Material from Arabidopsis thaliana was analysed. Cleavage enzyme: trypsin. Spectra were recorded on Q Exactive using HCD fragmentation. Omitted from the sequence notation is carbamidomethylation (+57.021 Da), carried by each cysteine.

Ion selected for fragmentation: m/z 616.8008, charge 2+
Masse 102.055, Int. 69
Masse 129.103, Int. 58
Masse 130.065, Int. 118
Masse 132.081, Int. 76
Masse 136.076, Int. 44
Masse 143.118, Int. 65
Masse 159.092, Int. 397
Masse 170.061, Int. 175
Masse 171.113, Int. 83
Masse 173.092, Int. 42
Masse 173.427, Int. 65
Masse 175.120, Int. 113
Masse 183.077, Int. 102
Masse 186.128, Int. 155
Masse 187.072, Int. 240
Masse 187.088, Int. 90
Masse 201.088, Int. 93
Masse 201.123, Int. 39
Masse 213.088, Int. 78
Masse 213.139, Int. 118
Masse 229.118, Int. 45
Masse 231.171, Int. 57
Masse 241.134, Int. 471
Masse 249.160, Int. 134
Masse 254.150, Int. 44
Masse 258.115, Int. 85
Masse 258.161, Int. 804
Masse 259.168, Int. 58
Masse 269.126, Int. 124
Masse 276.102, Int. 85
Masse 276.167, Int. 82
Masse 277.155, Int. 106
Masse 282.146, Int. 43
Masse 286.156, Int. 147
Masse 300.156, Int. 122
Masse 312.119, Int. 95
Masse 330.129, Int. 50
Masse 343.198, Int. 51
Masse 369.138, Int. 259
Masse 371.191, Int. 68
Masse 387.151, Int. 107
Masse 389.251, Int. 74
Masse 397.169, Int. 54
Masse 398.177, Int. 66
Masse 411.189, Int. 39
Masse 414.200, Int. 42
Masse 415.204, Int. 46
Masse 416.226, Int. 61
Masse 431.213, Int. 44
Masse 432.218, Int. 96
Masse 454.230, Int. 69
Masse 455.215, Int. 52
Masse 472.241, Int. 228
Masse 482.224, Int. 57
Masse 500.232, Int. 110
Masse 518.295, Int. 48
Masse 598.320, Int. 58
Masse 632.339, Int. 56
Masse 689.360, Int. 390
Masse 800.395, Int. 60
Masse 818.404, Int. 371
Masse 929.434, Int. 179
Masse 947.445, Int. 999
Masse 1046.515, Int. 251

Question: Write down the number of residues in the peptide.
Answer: 10 residues in total.

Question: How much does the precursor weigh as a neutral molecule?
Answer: 1231.587 Da [(m/z − 1.00728) × 2].

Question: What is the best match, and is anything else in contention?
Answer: WVEEGNEITR
Posterior probability: 99%

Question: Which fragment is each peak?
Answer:
175.12 → y1+
276.17 → y2+
389.25 → y3+
518.30 → y4+
632.34 → y5+
689.36 → y6+
818.40 → y7+
947.45 → y8+
1046.52 → y9+
286.16 → b2+
415.20 → b3+
800.40 → y7-H2O+
929.43 → y8-H2O+
258.16 → a2+
187.07 → internal-EG
201.12 → internal-VE-CO
229.12 → internal-VE
414.20 → internal-GNEI
102.06 → E immonium
159.09 → W immonium

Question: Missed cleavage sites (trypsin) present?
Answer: It has none.

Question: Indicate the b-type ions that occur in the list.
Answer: b2 and b3.

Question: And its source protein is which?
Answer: Pentatricopeptide repeat-containing protein At1g80270, mitochondrial (At1g80270, Q9C977), residues 151 to 160; the same sequence is also encoded elsewhere (other genes: 1).

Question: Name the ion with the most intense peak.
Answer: The ion y8+ gives the peak at m/z 947.445; it corresponds to the last 8 residues (EEGNEITR), charge 1+.